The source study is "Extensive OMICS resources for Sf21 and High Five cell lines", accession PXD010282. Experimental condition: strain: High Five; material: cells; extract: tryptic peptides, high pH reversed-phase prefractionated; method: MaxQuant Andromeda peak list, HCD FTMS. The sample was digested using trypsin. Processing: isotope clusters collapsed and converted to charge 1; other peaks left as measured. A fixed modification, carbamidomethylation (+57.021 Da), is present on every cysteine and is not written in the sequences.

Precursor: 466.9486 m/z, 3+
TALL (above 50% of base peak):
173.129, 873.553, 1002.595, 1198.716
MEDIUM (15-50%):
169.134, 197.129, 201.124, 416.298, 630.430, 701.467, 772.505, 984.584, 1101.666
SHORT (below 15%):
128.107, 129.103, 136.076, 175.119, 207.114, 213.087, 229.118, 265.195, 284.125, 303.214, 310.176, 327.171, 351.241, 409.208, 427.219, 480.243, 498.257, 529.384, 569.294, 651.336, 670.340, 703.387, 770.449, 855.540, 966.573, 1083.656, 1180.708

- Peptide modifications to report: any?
  No modifications to list.

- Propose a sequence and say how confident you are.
  TVPVETAATLLKR
Match confidence: 99%

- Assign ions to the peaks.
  [(169.134, "int(VP-28)"), (173.129, "a2"), (175.119, "y1"), (197.129, "int(VP)"), (201.124, "b2"), (229.118, "int(VE)"), (265.195, "y4^2"), (303.214, "y2"), (351.241, "y6^2"), (416.298, "y3"), (427.219, "int(PVET)"), (498.257, "int(PVETA)"), (529.384, "y4"), (569.294, "int(PVETAA)"), (630.430, "y5"), (701.467, "y6"), (772.505, "y7"), (855.540, "y8-18"), (873.553, "y8"), (984.584, "y9-18"), (1002.595, "y9"), (1083.656, "y10-18"), (1101.666, "y10"), (1180.708, "y11-18"), (1198.716, "y11")]